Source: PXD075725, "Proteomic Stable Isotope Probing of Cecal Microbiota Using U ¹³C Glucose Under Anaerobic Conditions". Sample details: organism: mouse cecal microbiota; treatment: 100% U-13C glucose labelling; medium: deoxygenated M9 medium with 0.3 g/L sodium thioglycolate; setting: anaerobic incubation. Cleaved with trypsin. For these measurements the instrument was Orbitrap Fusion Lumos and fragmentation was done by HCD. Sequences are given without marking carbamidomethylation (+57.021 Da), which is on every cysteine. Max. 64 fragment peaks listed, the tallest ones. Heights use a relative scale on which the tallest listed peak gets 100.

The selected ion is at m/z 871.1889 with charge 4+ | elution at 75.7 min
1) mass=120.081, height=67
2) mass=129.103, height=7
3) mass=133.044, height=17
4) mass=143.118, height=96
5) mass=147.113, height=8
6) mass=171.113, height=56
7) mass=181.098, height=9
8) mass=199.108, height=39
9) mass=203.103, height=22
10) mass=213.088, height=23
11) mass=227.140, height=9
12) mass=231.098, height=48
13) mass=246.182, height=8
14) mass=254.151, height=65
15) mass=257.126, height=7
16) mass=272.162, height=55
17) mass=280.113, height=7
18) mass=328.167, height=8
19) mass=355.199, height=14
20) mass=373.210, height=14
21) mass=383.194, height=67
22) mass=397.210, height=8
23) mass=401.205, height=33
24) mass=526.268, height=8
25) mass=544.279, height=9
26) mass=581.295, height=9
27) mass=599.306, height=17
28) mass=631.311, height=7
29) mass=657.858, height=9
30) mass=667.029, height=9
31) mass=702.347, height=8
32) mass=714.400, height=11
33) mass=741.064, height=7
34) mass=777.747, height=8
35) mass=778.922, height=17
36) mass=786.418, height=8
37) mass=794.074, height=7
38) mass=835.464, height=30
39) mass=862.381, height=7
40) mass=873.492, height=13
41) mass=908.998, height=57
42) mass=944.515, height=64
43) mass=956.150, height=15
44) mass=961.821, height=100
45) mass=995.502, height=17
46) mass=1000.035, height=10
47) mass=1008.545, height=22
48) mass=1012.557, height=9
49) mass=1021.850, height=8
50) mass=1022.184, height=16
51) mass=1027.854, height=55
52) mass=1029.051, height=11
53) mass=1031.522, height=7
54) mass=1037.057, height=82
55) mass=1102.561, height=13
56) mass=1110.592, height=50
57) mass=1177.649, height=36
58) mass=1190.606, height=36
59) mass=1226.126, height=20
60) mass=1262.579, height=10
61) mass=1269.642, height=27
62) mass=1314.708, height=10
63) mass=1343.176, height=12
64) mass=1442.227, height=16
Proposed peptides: {"GITEPTPTFSACFGQAFLELHPTKYAEELVK": "very high"}
Mods: only the fixed ones; Precursor mass error: -0.3 ppm; Share of listed intensity explained: 88%; Bond coverage: 21 of 30; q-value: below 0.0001
Identified fragments:
- 120.08: immonium F
- 129.10: y1-H2O
- 133.04: immonium C(cam)
- 143.12: a2
- 147.11: y1
- 171.11: b2
- 181.10: int PT-H2O
- 199.11: int PT
- 203.10: int TE-CO
- 213.09: int TE-H2O
- 231.10: int TE
- 246.18: y2
- 254.15: b3-H2O
- 257.13: int GQA
- 272.16: b3
- 373.21: a4
- 383.19: b4-H2O
- 397.21: int PTPT
- 401.21: b4
- 544.28: int PTPTF
- 581.30: b6-H2O
- 599.31: b6
- 631.31: int PTPTFS
- 657.86: y11 2+
- 714.40: y12 2+
- 778.92: y13 2+
- 794.07: y20 3+
- 835.46: y14 2+
- 909.00: y15 2+
- 944.52: y16 2+
- 961.82: y25 3+
- 995.50: y26 3+
- 1000.04: y17-NH3 2+
- 1008.55: y17 2+
- 1027.85: y27 3+
- 1037.06: y18 2+
- 1110.59: y19 2+
- 1177.65: y10
- 1190.61: y20 2+
- 1226.13: y21 2+
- 1262.58: b12
- 1269.64: y22 2+
- 1314.71: y11
- 1343.18: y23 2+
- 1442.23: y25 2+